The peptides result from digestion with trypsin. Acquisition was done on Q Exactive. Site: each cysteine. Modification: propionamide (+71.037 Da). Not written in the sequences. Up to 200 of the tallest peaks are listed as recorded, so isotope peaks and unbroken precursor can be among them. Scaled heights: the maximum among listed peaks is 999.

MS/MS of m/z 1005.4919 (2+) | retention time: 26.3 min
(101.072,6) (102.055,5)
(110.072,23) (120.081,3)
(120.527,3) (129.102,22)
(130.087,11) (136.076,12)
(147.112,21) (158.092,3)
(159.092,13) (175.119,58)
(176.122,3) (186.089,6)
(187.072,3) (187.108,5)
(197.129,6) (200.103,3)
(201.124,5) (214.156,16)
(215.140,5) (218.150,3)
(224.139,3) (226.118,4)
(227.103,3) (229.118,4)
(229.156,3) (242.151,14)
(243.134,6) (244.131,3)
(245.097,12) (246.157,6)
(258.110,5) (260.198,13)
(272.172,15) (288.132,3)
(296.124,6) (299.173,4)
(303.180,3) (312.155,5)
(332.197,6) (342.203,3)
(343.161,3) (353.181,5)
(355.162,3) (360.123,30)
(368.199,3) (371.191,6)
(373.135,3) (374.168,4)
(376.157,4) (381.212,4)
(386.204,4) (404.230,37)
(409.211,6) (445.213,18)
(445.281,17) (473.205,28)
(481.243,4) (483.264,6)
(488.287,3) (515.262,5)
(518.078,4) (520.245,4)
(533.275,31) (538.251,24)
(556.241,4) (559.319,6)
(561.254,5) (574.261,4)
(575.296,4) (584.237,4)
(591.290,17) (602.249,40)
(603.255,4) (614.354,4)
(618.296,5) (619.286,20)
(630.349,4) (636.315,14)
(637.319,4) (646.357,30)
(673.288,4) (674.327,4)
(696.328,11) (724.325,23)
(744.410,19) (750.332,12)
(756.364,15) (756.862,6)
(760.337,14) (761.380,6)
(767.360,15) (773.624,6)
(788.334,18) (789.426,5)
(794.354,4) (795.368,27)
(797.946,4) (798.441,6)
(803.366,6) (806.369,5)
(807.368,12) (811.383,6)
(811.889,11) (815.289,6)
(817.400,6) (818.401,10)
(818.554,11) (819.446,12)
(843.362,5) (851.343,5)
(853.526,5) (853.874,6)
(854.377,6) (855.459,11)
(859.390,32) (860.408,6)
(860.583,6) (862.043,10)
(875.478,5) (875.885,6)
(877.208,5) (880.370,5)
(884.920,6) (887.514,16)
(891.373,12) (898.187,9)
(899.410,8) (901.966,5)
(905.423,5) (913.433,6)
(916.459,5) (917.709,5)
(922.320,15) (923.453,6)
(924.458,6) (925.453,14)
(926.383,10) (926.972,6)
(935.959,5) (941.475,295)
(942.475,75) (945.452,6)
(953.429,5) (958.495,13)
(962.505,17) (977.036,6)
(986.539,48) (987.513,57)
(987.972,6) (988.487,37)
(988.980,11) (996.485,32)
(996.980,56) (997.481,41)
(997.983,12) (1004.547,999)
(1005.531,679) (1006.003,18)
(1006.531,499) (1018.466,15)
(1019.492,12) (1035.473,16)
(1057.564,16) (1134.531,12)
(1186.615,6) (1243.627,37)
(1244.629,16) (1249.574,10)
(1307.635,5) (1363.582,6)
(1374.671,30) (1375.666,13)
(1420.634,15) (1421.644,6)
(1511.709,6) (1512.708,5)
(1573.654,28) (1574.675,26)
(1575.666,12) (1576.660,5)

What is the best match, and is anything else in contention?
1. QIEQHMGEVVDNANGQLK [99%]

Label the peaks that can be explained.
101.072 is a1, 102.055 is immonium E, 110.072 is immonium H, 129.102 is y1-H2O, 130.087 is y1-NH3, 147.112 is y1, 158.092 is NA-CO internal, 186.089 is NA internal, 187.072 is GE internal, 201.124 is EV-CO internal, 214.156 is a2, 215.140 is IE-CO internal, 224.139 is b2-H2O, 229.118 is EV internal, 242.151 is b2, 243.134 is IE internal, 258.110 is EQ internal, 260.198 is y2, 299.173 is GQL internal, 353.181 is b3-H2O, 371.191 is b3, 445.281 is y4, 481.243 is b4-H2O, 559.319 is y5, 618.296 is b5-H2O, 619.286 is b5-NH3, 630.349 is y6, 636.315 is b5, 637.319 is b5 isotope, 744.410 is y7, 750.332 is b6-NH3, 756.364 is y14++, 756.862 is y14++ isotope, 767.360 is b6, 803.366 is b15-NH3++, 806.369 is b7-H2O, 811.383 is y15-H2O++, 811.889 is y15-NH3++, 875.885 is b16++, 884.920 is y16++, 941.475 is y17++, 953.429 is b8, 958.495 is y9, 996.485 is p-H2O++, 996.980 is p-NH3++, 997.481 is p-NH3++ isotope, 997.983 is p-NH3++ 2nd isotope, 1035.473 is b9-NH3, 1057.564 is y10, 1134.531 is b10-NH3, 1186.615 is y11, 1243.627 is y12, 1244.629 is y12 isotope, 1249.574 is b11-NH3, 1363.582 is b12-NH3, 1374.671 is y13, 1375.666 is y13 isotope, 1511.709 is y14, 1512.708 is y14 isotope

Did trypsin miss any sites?
No, none.

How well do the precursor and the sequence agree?
From the calculated m/z, 1005.4891, an error of +2.8 ppm follows.

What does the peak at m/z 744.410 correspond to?
m/z 744.410 is due to y7, that is, the last 7 residues (NANGQLK), charge 1+.

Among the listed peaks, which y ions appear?
y1, y2, y4, y5, y6, y7, y9, y10, y11, y12, y13, y14, y16 and y17.